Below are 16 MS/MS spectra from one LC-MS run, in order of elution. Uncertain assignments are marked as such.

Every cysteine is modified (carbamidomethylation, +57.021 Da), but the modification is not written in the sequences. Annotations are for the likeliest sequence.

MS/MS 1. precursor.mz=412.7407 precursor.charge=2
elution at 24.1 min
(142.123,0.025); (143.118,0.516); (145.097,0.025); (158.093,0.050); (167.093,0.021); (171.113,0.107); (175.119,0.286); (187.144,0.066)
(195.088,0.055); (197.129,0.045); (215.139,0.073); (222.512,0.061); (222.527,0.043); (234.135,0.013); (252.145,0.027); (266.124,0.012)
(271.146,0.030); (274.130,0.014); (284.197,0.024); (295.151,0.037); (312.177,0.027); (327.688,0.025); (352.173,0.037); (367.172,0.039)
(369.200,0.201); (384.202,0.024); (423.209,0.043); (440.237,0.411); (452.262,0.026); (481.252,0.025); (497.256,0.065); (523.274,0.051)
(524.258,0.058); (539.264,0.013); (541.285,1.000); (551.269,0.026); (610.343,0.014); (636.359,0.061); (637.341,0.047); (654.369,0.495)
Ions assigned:
143.118	a2
158.093	y1-NH3
167.093	internal-GH-CO
171.113	b2
175.119	y1
187.144	internal-IT-CO
195.088	internal-GH
197.129	internal-IT-H2O
215.139	internal-IT
266.124	internal-AGH
271.146	y5++
284.197	b3
295.151	y2-NH3
312.177	y2
327.688	y6++
352.173	y3-NH3
367.172	internal-TAGH
369.200	y3
423.209	y4-NH3
440.237	y4
523.274	y5-H2O
524.258	y5-NH3
541.285	y5
636.359	y6-H2O
637.341	y6-NH3
654.369	y6
Assignment: GIITAGHR (confidence 99%)

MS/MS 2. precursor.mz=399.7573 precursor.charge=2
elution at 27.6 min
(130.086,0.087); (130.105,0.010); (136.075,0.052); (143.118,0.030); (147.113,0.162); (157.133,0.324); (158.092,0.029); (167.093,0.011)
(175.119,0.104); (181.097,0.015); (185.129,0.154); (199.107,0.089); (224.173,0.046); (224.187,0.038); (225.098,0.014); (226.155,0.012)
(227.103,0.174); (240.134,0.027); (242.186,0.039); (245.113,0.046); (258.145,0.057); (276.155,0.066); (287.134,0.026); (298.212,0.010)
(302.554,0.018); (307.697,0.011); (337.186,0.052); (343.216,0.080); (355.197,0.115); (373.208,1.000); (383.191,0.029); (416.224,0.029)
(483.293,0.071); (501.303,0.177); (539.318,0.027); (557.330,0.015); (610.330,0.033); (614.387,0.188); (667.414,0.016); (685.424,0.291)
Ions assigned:
130.086	y1-NH3
147.113	y1
157.133	a2
185.129	b2
199.107	internal-PE-CO
226.155	internal-KP
227.103	internal-PE
242.186	internal-LK
258.145	y2-H2O
276.155	y2
298.212	b3
307.697	y5++
343.216	y6++
355.197	y3-H2O
373.208	y3
483.293	y4-H2O
501.303	y4
614.387	y5
667.414	y6-H2O
685.424	y6
Assignment: LALKPEK (confidence 99%)

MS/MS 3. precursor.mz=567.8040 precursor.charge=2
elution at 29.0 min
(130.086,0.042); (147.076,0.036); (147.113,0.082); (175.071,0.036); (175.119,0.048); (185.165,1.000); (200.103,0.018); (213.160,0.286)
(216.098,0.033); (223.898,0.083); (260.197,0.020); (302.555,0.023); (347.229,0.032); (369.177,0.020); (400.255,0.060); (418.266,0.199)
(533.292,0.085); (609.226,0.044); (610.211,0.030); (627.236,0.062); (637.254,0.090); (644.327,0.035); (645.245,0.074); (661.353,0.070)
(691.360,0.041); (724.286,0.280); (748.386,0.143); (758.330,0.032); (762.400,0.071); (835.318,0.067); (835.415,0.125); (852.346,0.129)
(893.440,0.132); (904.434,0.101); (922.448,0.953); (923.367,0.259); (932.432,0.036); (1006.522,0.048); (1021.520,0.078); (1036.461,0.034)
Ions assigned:
130.086	y1-NH3
147.076	internal-SS-CO
147.113	y1
175.071	internal-SS
185.165	a2
213.160	b2
216.098	internal-SQ
260.197	y2
400.255	y4-H2O
418.266	y4
533.292	y5
644.327	y6-NH3
661.353	y6
748.386	y7
835.415	y8
904.434	y9-H2O
922.448	y9
1021.520	y10
Assignment: LVSSSQDGTIK (confidence 99%)
Probably co-isolated: VLAQSGCNMR, 2+, precursor 568.27. Ions: y1 175.119, y5 637.254, y6 724.286, y7 852.346, y9 1036.461

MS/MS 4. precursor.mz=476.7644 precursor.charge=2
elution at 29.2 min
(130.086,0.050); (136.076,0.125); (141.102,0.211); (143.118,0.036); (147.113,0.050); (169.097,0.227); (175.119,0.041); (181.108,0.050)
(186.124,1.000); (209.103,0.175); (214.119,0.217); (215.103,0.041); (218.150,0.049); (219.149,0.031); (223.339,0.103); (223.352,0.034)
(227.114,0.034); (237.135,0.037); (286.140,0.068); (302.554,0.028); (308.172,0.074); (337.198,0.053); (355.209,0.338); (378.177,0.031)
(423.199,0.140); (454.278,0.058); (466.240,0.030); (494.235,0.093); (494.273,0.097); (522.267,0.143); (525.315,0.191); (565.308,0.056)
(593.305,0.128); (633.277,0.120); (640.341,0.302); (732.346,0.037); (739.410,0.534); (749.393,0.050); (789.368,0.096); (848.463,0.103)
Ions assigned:
130.086	y1-NH3
147.113	y1
181.108	internal-HA-CO
186.124	a2
209.103	internal-HA
214.119	b2
215.103	internal-VD
218.150	y2
237.135	internal-VH
286.140	internal-VDA
308.172	internal-AVH
337.198	y3-H2O
355.209	y3
423.199	internal-DAVH
454.278	y4
525.315	y5
640.341	y6
739.410	y7
Assignment: NVVDAVHAK (confidence 99%)

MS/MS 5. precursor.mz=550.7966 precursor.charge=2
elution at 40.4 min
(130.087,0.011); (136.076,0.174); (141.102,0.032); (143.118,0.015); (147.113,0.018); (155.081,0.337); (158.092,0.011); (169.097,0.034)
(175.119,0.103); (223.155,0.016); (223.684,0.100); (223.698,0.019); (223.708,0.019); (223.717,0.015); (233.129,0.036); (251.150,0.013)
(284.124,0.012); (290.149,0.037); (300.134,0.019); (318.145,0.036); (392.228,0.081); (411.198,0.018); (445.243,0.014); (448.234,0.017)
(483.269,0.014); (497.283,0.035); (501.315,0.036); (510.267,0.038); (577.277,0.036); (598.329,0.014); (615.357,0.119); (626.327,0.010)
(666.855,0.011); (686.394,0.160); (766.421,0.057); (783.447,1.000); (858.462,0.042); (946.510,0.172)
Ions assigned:
136.076	imm. Y
141.102	internal-PA-CO
155.081	b2
158.092	y1-NH3
169.097	internal-PA
175.119	y1
290.149	a3
300.134	b3-H2O
318.145	b3
392.228	y7++
411.198	internal-PANQ
501.315	y4
510.267	internal-PANQV
598.329	y5-NH3
615.357	y5
686.394	y6
766.421	y7-NH3
783.447	y7
946.510	y8
Assignment: GPYPANQVVR (confidence 99%)

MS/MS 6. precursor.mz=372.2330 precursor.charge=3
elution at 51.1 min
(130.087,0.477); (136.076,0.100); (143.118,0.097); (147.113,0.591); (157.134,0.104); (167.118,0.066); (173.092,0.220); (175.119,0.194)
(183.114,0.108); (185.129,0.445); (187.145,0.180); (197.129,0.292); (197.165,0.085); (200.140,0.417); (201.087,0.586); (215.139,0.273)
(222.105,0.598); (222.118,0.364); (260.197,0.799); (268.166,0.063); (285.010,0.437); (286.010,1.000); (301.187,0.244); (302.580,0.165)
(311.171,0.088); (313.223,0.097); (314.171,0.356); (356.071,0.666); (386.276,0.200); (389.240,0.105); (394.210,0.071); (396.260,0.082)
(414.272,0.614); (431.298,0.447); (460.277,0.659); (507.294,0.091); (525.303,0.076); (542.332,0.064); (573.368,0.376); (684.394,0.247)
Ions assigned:
130.087	y1-NH3
147.113	y1
157.134	internal-LA-CO
173.092	internal-AT
183.114	b2-NH3
185.129	internal-LA
187.145	internal-TL-CO
197.129	internal-TL-H2O
200.140	b2
201.087	internal-AE
215.139	internal-TL
260.197	y2
301.187	b3
314.171	internal-LAE
386.276	a4
389.240	y3
396.260	b4-H2O
414.272	b4
460.277	y4
525.303	b5-NH3
542.332	b5
573.368	y5
684.394	y6-NH3
Assignment: KATLQLAEIK (confidence 99%)

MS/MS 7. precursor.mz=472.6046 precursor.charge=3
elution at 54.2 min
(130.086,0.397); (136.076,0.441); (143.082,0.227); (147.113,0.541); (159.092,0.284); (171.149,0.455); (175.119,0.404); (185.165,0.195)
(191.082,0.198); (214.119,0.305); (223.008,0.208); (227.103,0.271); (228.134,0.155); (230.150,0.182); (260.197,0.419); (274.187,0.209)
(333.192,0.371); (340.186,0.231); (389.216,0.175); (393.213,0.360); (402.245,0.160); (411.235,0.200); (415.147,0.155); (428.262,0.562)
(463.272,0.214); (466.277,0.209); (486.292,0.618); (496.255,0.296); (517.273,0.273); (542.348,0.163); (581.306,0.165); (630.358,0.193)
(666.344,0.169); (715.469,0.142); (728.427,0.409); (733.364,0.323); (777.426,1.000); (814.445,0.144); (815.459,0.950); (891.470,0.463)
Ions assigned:
136.076	imm. Y
171.149	a2
175.119	y1
214.119	internal-AAA
389.216	y6++
466.277	y3
581.306	y4
777.426	y6
891.470	y7
Assignment: VVAAALNPVDYKR (confidence 45%); or VVAAAINPVDYKR (confidence 45%)

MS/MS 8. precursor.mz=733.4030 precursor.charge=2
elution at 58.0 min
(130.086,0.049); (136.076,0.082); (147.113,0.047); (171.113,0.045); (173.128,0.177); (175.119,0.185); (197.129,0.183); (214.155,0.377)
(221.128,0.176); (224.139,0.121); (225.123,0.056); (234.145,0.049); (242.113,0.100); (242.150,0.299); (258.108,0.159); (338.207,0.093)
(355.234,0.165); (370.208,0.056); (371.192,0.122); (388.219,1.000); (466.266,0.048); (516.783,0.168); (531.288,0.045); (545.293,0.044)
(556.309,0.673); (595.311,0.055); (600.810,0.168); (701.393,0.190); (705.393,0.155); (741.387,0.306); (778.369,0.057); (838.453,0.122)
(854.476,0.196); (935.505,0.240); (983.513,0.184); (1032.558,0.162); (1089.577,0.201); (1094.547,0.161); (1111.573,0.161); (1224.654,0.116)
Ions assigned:
130.086	y1-NH3
147.113	y1
171.113	internal-LG
214.155	a2
224.139	b2-H2O
225.123	b2-NH3
234.145	y2
242.113	internal-PGS
242.150	b2
258.108	internal-QE
338.207	b3-NH3
355.234	b3
370.208	y4-H2O
371.192	y8++
388.219	y4
466.266	b4-NH3
556.309	y6
595.311	b5-NH3
741.387	y8
854.476	y9
983.513	y10
1094.547	y11-NH3
1111.573	y11
1224.654	y12
Assignment: QLIQELGQPAPGSK (confidence 99%)

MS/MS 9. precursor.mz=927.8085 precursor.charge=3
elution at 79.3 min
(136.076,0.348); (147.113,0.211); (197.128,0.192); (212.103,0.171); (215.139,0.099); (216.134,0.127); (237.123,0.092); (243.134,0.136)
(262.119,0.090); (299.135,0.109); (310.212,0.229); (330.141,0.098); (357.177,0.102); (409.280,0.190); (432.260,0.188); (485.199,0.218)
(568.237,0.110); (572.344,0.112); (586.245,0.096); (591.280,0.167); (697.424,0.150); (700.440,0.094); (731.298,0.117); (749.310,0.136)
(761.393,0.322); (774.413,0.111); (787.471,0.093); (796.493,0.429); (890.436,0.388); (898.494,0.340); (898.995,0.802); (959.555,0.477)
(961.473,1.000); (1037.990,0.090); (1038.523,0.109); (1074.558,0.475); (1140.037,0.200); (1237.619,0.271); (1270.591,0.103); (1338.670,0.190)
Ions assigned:
136.076	imm. Y
147.113	y1
197.128	internal-PV
212.103	internal-PN
216.134	internal-SK
299.135	internal-PNS
310.212	internal-PVL
330.141	internal-SNQ
409.280	internal-PVLV
432.260	y3
485.199	internal-PNSGE
572.344	internal-PVLVY
586.245	internal-PNSGET
697.424	b7
761.393	y6
796.493	b8
890.436	y7
959.555	b9
961.473	y8
1074.558	y9
1237.619	y10
1338.670	y11
Assignment: ATSKPVLVYPNSGETYIAESNQWVK (confidence 90%)

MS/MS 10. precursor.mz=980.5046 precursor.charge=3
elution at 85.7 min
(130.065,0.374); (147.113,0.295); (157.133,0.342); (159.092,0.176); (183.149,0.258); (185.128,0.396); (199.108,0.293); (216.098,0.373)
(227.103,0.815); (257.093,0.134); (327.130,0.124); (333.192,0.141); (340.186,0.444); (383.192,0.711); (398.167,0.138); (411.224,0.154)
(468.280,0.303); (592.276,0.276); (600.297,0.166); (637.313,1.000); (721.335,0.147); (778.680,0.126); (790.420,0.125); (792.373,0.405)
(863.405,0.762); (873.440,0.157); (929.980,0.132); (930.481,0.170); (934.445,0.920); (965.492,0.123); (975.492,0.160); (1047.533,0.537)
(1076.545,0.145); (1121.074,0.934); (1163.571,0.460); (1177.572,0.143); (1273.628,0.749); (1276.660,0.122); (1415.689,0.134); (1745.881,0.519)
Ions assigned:
147.113	y1
157.133	a2
185.128	b2
340.186	internal-LPE
383.192	internal-PIGD
600.297	b6
790.420	y7
873.440	y16++
929.980	y17++
930.481	y17++ 13C
975.492	y9
1076.545	y10
1121.074	y21++
1163.571	y11
1276.660	y12
1745.881	y16
Assignment: ALENTAVPIGDLPEDKLSTGQGLMQVDK (confidence 90%)

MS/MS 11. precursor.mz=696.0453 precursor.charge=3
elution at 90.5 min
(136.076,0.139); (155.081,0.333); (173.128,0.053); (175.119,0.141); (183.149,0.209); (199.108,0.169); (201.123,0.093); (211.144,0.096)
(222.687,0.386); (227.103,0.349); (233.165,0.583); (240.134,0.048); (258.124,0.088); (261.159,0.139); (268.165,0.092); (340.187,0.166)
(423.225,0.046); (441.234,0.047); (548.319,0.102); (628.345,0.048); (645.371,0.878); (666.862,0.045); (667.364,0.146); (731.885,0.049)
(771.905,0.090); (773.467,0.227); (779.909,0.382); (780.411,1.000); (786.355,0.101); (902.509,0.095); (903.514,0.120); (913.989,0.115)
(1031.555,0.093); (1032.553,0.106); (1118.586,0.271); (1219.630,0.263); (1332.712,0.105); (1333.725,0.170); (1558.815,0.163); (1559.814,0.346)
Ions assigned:
136.076	imm. Y
155.081	internal-GP
175.119	y1
183.149	internal-PL-CO
199.108	internal-PE-CO
211.144	internal-PL
227.103	internal-PE
233.165	a2
261.159	b2
268.165	internal-GPL
340.187	internal-LPE
441.234	internal-PELT
548.319	y4
628.345	y5-NH3
645.371	y5
666.862	y11++
773.467	y6
779.909	y13++
902.509	y7
1031.555	y8
1032.553	y8 13C
1118.586	y9
1219.630	y10
1332.712	y11
1333.725	y11 13C
1558.815	y13
Assignment: LFGPLPELTSEEKPPLYR (confidence 99%)

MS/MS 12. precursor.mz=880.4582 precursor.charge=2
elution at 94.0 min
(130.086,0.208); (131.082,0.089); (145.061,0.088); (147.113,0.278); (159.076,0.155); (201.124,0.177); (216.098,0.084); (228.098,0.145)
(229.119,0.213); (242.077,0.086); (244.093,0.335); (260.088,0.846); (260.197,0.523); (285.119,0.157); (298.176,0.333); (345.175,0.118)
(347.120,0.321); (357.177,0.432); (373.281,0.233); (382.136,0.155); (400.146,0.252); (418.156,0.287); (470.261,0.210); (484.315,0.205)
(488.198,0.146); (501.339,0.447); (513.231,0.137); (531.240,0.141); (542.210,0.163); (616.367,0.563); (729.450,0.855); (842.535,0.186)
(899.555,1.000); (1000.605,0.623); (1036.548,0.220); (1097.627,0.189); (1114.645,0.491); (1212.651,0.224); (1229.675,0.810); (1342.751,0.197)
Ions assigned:
130.086	y1-NH3
131.082	a2
145.061	internal-SG
147.113	y1
159.076	b2
201.124	internal-DL-CO
216.098	internal-NT
228.098	b3-H2O
229.119	internal-DL
242.077	internal-SGD-H2O
244.093	internal-DQ
260.088	internal-SGD
260.197	y2
285.119	b4-H2O
347.120	internal-SSGD
357.177	internal-IDQ
373.281	y3
400.146	b5-H2O
418.156	b5
470.261	internal-IIDQ
484.315	y4-NH3
501.339	y4
513.231	b6-H2O
531.240	b6
616.367	y5
729.450	y6
842.535	y7
899.555	y8
1000.605	y9
1097.627	y10-NH3
1114.645	y10
1212.651	y11-NH3
1229.675	y11
1342.751	y12
Assignment: ASSGDLDNTGIIDQILK (confidence 99%)

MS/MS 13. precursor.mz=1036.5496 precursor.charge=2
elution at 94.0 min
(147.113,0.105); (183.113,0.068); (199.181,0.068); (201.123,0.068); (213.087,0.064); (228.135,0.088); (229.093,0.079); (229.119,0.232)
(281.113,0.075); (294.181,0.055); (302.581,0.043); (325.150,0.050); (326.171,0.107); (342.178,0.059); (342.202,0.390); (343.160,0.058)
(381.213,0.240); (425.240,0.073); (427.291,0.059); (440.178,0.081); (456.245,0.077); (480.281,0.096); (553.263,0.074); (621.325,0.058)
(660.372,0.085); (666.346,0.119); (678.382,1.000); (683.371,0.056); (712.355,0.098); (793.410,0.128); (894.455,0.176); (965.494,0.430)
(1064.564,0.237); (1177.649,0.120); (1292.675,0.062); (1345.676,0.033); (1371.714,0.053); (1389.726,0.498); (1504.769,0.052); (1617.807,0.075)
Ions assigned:
147.113	y1
201.123	a2
213.087	internal-PD
228.135	internal-IN
229.093	internal-NN
229.119	b2
294.181	y2
326.171	internal-PDL
342.178	internal-INN
342.202	b3
381.213	y3
425.240	internal-PDLV
456.245	internal-DLIN
480.281	y4
660.372	y6-H2O
666.346	b6-NH3
678.382	y6
683.371	b6
793.410	y7
894.455	y8
965.494	y9
1064.564	y10
1177.649	y11
1292.675	y12
1371.714	y13-H2O
1389.726	y13
1617.807	y15
Assignment: LDLINNPDLVATDPTVSFK (confidence 99%)

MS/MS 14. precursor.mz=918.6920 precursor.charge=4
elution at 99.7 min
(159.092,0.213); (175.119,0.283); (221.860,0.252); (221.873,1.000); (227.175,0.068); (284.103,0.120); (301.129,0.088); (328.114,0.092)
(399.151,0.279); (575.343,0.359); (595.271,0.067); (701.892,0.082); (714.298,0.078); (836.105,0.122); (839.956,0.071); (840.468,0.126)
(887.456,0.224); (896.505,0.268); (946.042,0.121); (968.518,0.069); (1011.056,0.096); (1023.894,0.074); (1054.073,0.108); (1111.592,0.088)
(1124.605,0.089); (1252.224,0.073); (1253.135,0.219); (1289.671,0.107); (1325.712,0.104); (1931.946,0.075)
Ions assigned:
159.092	imm. W
175.119	y1
227.175	internal-II
284.103	b2-NH3
301.129	b2
399.151	internal-PGED
575.343	y4
701.892	y11++
839.956	y13++
896.505	y14++
946.042	y15++
1054.073	y17++
1111.592	y18++
1253.135	y21++
Assignment: WNYDGSSTGQAPGEDSEVIIYPQAIFRDPFRR (confidence 90%)

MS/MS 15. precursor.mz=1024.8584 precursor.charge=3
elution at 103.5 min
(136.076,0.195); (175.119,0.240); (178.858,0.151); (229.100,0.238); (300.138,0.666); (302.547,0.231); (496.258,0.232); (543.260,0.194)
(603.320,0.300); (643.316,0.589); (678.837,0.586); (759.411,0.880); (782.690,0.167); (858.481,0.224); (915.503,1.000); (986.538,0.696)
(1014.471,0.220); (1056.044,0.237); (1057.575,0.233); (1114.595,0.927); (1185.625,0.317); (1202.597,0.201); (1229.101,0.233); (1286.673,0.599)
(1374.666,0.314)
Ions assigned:
175.119	y1
229.100	internal-PM
300.138	internal-APM
603.320	y6
759.411	y8
858.481	y9
915.503	y10
986.538	y11
1014.471	b10-H2O
1056.044	y24-NH3++
1057.575	y12
1114.595	y13
1185.625	y14
1202.597	b12
1286.673	y15
1374.666	b14
Assignment: IPVMCSSGLSAVTAPMAITAGAAGVGVGSAVNR (confidence 90%)

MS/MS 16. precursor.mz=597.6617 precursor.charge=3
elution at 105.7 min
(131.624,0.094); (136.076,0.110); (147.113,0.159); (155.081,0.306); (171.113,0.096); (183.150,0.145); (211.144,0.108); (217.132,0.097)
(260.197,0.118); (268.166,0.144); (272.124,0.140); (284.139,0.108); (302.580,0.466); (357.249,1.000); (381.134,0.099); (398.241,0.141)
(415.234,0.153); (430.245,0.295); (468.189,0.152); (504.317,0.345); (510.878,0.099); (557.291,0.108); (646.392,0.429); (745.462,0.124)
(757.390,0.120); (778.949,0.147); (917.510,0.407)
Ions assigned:
147.113	y1
155.081	internal-PG
171.113	internal-GI
183.150	internal-PL-CO
211.144	internal-PL
260.197	y2
268.166	internal-PGI
272.124	b3-H2O
357.249	y3
415.234	internal-PGIF
504.317	y4
557.291	b6
646.392	y6
745.462	y7
757.390	b8-H2O
917.510	y9
Assignment: TSTPGIFAVGDVAAFPLK (confidence 90%)

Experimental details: The sample material stems from Cajanus cajan. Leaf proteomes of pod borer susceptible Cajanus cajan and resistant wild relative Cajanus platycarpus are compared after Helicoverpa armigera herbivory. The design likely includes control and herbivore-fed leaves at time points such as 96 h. Conditions of this sample: material: leaf. The protease used was trypsin. Acquisition was done on Q Exactive HF.